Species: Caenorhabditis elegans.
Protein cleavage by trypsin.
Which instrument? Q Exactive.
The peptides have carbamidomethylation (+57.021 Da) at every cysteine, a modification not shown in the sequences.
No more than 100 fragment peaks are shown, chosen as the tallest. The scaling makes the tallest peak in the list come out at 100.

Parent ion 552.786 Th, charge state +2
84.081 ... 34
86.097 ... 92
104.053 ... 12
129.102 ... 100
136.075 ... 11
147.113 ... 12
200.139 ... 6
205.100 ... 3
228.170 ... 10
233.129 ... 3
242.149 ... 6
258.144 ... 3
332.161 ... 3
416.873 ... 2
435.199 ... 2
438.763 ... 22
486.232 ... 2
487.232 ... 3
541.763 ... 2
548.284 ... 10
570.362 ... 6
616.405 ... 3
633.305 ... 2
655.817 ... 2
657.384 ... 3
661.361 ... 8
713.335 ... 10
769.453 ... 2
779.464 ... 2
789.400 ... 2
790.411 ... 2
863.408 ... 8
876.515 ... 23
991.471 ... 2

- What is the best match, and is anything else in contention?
  IQEWICQK
Certainty: 90%
Close rivals: none found

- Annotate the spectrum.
  129.102	y1-H2O
86.097	imm. L/I
84.081	imm. K-NH3
147.113	y1
548.284	y4
863.408	y6
242.149	b2
487.232	y7-H2O 2+
258.144	y2-NH3
991.471	y7
435.199	y3

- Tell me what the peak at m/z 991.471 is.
  The identity of the m/z 991.471 peak is y7: the last 7 residues (QEWICQK), charge 1+.

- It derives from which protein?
  Ubiquitin conjugation factor E4 ufd-2 (ufd-2, Q09349), residues 972 to 979.